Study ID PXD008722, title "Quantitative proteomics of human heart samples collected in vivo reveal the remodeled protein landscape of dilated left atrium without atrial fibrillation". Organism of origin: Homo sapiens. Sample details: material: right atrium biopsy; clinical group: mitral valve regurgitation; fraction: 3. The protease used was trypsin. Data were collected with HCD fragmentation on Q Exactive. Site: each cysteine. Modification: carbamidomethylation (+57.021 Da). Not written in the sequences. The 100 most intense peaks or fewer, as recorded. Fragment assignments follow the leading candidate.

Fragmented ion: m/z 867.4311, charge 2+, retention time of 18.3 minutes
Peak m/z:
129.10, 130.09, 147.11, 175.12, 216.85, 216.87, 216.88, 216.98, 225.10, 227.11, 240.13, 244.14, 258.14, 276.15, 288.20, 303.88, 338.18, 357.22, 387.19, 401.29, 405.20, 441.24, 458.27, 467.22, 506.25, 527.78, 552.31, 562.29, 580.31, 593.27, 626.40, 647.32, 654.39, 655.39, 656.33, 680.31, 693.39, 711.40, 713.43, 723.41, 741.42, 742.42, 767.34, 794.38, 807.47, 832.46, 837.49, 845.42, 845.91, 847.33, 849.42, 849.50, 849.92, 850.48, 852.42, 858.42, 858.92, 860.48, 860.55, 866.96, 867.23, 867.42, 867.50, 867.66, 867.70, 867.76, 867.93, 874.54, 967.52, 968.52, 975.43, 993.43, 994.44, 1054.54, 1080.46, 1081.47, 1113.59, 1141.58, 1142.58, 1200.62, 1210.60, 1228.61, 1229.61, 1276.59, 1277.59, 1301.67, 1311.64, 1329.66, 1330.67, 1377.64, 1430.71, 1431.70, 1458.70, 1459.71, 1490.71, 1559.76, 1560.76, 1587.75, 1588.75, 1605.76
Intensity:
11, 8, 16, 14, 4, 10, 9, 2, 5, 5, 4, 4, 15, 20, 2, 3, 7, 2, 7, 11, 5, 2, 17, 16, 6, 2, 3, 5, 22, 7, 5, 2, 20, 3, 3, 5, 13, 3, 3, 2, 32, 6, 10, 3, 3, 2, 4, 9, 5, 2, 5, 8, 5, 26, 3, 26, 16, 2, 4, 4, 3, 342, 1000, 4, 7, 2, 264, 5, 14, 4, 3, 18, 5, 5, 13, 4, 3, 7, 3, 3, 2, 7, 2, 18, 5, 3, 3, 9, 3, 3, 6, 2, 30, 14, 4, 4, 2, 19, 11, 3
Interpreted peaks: y1-H2O (129.10), y1-NH3 (130.09), y1 (147.11), b2-NH3 (227.11), b2 (244.14), y2-H2O (258.14), y2 (276.15), b3 (357.22), y3-H2O (387.19), y3 (405.20), b4-NH3 (441.24), b4 (458.27), y4 (506.25), b10 2+ (527.78), b11-H2O 2+ (562.29), y5 (593.27), a6 (626.40), b6 (654.39), b6 isotope (655.39), b13-H2O 2+ (656.33), y6 (680.31), a7 (713.43), b7-H2O (723.41), b7 (741.42), b7 isotope (742.42), y7 (767.34), b15 2+ (794.38), precursor-H2O 2+ (858.42), precursor-H2O 2+ isotope (858.92), precursor 2+ (867.42), b9 (967.52), b9 isotope (968.52), y9-H2O (975.43), y9 (993.43), y9 isotope (994.44), b10 (1054.54), y10 (1080.46), y10 isotope (1081.47), b11 (1141.58), b11 isotope (1142.58), a12 (1200.62), b12-H2O (1210.60), b12 (1228.61), b12 isotope (1229.61), y12 (1276.59), y12 isotope (1277.59), a13 (1301.67), b13 (1329.66), b13 isotope (1330.67), y13 (1377.64), a14 (1430.71), a14 isotope (1431.70), b14 (1458.70), b14 isotope (1459.71), y14 (1490.71), a15 (1559.76), a15 isotope (1560.76), b15 (1587.75), b15 isotope (1588.75)
Call: SRLTPVSPESSSTEEK
Reliability: confident
Modifications: none; Elemental formula: C71H120N20O30; Precursor error: -0.2 ppm; Matched intensity: 36%; Cleavages seen: 12 of 15; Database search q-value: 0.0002; Protein's organism: Homo sapiens; Order not fixed by the main ion series: S1-R2, P5-V6, P8-E9